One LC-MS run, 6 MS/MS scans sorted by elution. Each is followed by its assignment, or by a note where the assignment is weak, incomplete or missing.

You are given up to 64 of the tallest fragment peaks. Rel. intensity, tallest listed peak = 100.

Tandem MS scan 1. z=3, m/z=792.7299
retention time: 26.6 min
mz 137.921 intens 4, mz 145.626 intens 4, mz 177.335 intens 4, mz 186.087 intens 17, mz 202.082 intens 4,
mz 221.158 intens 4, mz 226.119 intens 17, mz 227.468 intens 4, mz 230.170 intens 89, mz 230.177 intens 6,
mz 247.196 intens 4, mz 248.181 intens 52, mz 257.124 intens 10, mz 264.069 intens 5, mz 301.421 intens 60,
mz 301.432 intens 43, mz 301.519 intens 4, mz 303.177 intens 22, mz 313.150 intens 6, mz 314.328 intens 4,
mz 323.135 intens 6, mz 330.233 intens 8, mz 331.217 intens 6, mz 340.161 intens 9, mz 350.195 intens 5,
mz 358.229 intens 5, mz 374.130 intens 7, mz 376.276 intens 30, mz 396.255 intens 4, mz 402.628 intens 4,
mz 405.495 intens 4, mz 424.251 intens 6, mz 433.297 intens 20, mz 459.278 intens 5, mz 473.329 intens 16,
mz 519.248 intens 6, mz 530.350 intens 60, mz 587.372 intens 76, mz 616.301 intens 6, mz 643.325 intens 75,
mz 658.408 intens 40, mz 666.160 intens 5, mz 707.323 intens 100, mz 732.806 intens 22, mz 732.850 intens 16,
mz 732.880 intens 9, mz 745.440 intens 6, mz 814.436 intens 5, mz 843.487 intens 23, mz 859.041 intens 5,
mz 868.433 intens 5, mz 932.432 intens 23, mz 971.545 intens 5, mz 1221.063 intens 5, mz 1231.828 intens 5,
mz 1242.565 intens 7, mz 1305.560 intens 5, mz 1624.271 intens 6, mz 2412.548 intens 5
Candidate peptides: {"[TMT6plex]-TM[Oxidation]GGDPQNSGDVGAGQAGPGK[TMT6plex] with an M+1 precursor": "99%"}
Molecular formula: C91[13C]8H161N27[15N]2O36S
Annotation:
GAG internal: 186.087
AGP internal: 226.119
tag ion: 230.170
AGQ internal: 257.124
b1: 331.217
PQN internal: 340.161
NSGD internal: 374.130
y1: 376.276
y2: 433.297
y3: 530.350
y4: 587.372
b5-CH4SO: 643.325
y5: 658.408
b5: 707.323
y7: 843.487
b7-CH4SO: 868.433
b7: 932.432
y9: 971.545
b11: 1305.560

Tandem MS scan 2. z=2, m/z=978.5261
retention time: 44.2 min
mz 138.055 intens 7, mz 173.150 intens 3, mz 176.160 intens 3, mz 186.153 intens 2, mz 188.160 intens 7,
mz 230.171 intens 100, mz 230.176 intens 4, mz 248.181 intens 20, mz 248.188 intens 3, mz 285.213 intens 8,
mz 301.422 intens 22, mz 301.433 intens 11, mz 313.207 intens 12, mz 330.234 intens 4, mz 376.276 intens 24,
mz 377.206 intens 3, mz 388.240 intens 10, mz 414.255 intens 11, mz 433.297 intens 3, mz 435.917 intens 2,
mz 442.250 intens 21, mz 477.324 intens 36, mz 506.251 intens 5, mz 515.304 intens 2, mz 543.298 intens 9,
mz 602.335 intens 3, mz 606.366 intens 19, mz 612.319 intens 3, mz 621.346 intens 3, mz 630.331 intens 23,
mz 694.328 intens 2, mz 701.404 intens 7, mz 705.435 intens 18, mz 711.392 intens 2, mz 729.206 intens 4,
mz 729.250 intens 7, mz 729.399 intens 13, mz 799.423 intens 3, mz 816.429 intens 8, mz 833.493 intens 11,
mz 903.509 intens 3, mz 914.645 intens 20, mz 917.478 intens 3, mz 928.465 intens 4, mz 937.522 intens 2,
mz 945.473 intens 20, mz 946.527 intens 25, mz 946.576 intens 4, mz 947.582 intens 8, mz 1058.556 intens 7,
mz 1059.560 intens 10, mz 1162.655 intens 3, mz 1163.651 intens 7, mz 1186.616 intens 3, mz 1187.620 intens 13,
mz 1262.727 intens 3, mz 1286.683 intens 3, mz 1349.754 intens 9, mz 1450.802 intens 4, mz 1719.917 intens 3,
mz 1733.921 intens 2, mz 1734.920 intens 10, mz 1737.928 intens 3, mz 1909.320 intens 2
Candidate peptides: {"[TMT6plex]-M[Oxidation]ETSVSEIQVETK[TMT6plex] with an M+1 precursor": "99%"}
Molecular formula: C77[13C]8H145N17[15N]2O30S
Annotation:
tag ion: 230.171
y1: 376.276
b1: 377.206
b2-CH4SO: 442.250
y2: 477.324
b2: 506.251
b3-CH4SO: 543.298
y3: 606.366
b4-CH4SO: 630.331
b4: 694.328
y4: 705.435
b5-CH4SO: 729.399
b6-CH4SO: 816.429
y5: 833.493
b7-CH4SO: 945.473
y6: 946.576
y6 M+1: 947.582
b8-CH4SO: 1058.556
b8-CH4SO M+1: 1059.560
y8: 1162.655
y8 M+1: 1163.651
b9-CH4SO: 1186.616
b9-CH4SO M+1: 1187.620

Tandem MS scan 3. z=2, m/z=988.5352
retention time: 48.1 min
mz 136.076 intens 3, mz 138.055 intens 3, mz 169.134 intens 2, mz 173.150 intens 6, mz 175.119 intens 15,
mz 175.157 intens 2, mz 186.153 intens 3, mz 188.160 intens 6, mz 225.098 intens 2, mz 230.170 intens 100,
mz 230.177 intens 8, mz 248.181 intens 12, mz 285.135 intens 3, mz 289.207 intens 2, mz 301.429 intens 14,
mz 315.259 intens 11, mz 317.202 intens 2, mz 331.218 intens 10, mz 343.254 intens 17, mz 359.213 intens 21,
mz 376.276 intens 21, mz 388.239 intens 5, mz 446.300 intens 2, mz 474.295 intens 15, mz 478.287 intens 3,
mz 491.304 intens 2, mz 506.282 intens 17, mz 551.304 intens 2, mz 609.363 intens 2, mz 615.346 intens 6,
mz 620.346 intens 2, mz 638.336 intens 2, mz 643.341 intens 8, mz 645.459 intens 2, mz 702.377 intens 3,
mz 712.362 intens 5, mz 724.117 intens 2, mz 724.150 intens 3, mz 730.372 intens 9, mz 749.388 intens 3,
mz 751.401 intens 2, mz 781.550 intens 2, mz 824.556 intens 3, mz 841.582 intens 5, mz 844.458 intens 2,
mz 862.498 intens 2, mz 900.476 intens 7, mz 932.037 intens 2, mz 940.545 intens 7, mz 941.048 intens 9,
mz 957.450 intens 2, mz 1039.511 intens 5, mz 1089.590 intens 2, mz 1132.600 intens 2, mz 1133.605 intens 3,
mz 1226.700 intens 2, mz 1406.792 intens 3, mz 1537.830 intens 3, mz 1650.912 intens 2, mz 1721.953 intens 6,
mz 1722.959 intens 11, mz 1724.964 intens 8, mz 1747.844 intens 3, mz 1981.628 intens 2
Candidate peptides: {"[TMT6plex]-EFHSIGVQVEEDK[TMT6plex] with an M+1 precursor": "99%"}
Molecular formula: C82[13C]8H141N19[15N]2O28
Annotation:
tag ion: 230.170
a1: 331.218
b1: 359.213
y1: 376.276
a2: 478.287
y2: 491.304
b2: 506.282
a3: 615.346
y3: 620.346
b3: 643.341
a4: 702.377
b4-H2O: 712.362
b4: 730.372
y4: 749.388
b6: 900.476
y8: 1132.600
y8 M+1: 1133.605

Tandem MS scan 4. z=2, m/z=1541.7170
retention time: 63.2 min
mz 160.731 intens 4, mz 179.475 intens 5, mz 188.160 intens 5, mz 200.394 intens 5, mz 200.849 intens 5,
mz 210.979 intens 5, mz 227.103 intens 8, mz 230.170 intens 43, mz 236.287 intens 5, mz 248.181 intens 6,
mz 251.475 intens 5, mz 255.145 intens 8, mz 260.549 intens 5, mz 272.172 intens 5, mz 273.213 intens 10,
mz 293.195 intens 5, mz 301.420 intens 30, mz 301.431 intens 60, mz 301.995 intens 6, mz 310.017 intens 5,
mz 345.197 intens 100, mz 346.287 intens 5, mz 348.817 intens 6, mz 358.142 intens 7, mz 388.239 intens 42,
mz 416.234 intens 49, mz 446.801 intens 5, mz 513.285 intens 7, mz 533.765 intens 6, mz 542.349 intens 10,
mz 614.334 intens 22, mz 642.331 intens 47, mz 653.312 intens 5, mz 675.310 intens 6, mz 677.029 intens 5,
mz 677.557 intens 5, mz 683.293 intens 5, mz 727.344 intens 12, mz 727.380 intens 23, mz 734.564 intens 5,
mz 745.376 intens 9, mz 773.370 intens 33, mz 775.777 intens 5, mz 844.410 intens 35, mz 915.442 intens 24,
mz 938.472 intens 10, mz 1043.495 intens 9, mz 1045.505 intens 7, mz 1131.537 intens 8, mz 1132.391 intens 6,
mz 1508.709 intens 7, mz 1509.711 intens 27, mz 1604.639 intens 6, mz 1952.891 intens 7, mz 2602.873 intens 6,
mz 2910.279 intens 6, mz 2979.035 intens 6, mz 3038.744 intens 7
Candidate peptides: {"[TMT6plex]-DAPEMAAQSPC[Carbamidomethyl]SVPSQGSNPSFFSTPR with an M+1 precursor": "60%", "[TMT6plex]-DAPEMAAQSPC[Carbamidomethyl]SVPSQGSN[Deamidated]PSFFSTPR": "15%", "[TMT6plex]-DAPEMAAQSPC[Carbamidomethyl]SVPSQ[Deamidated]GSNPSFFSTPR": "10%"}
Annotation for the leading candidate:
PE internal: 227.103
tag ion: 230.170
y2-NH3: 255.145
y2: 272.172
b1: 345.197
PEM internal: 358.142
a2: 388.239
b2: 416.234
b3: 513.285
a4: 614.334
b4: 642.331
a5: 745.376
b5: 773.370
b6: 844.410
b7: 915.442
y8: 938.472
b8: 1043.495
y14: 1508.709
y14 M+1: 1509.711

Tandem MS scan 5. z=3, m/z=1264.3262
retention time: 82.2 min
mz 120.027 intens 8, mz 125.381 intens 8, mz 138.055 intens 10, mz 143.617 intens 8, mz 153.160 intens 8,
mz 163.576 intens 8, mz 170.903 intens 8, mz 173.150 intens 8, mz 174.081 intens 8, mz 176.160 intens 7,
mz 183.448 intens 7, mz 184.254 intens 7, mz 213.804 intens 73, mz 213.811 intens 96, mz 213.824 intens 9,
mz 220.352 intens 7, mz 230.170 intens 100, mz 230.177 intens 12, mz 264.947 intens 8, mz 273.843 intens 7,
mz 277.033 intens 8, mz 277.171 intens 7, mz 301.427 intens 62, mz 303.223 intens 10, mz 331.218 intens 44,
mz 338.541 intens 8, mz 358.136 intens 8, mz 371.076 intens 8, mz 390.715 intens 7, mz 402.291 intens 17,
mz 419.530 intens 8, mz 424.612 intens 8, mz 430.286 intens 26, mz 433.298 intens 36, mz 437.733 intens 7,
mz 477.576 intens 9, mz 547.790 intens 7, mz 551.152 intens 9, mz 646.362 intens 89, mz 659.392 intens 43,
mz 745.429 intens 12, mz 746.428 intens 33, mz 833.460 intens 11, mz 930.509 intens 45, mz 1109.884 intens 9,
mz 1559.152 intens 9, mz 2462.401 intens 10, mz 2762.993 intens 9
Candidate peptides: {"[TMT6plex]-TVTDVSTIDGNAAELVSGRPLSDTTEPSSPEGK[TMT6plex] with an M+2 precursor": "85%"}
Molecular formula: C154[13C]8H268N40[15N]2O61
Annotation:
tag ion: 230.170
a1: 303.223
b1: 331.218
DGNA internal: 358.136
a2: 402.291
b2: 430.286
y2: 433.298
b4: 646.362
y4: 659.392
b5: 745.429
y5: 746.428
y6: 833.460
y7: 930.509

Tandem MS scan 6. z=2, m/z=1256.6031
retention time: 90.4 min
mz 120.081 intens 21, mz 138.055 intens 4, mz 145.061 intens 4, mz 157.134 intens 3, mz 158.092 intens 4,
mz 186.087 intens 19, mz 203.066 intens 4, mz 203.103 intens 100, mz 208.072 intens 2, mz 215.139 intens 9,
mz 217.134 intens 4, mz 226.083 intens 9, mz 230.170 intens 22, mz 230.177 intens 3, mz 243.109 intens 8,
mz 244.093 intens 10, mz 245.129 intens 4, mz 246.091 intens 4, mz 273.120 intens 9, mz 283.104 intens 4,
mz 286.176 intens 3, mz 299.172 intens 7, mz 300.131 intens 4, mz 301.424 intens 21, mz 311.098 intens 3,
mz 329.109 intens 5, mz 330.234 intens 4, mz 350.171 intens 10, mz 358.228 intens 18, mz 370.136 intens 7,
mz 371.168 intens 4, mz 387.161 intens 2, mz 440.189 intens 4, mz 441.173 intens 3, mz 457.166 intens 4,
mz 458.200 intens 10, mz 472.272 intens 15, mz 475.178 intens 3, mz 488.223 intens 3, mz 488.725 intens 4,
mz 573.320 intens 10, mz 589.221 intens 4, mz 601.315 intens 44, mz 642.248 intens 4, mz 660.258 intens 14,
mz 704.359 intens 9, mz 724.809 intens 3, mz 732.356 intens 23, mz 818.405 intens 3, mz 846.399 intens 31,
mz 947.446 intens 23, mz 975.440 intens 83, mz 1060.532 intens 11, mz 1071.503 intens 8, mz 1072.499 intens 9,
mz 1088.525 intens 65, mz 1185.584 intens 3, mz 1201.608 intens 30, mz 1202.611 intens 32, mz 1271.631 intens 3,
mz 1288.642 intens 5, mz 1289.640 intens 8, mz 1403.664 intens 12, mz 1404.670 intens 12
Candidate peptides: {"[TMT6plex]-QNEMNELISDSGQNAITSFPS with an M+1 precursor": "98%"}
Molecular formula: C102[13C]4H168N27[15N]O40S
Annotation:
imm. F: 120.081
SG internal: 145.061
GQ-CO internal: 158.092
GQ internal: 186.087
SD internal: 203.066
y2: 203.103
IT internal: 215.139
FP-CO internal: 217.134
NE-H2O internal: 226.083
tag ion: 230.170
QN internal: 243.109
NE internal: 244.093
FP internal: 245.129
MN internal: 246.091
SGQ internal: 273.120
AIT internal: 286.176
NAI internal: 299.172
GQN internal: 300.131
a1: 330.234
y3: 350.171
b1: 358.228
GQNA internal: 371.168
SGQN internal: 387.161
b2: 472.272
a3: 573.320
b3: 601.315
y7-H2O: 704.359
b4: 732.356
y8-H2O: 818.405
b5: 846.399
y9-NH3: 947.446
b6: 975.440
a7: 1060.532
b7-NH3: 1071.503
b7-NH3 M+1: 1072.499
b7: 1088.525
b8: 1201.608
b8 M+1: 1202.611
b9: 1288.642
b9 M+1: 1289.640
b10: 1403.664
b10 M+1: 1404.670

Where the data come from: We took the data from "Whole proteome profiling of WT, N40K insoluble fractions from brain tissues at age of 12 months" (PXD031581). Organism of origin: Mus musculus. Conditions of this sample: run type: fraction series; material: hippocampus; time: 12 months of age; extract: RIPA-insoluble fraction (8 M urea, 2% SDS); tmt mix: wild type and N40K transgenic; fraction: 34. Digestion: trypsin. Run on Q Exactive HF, fragmented with HCD.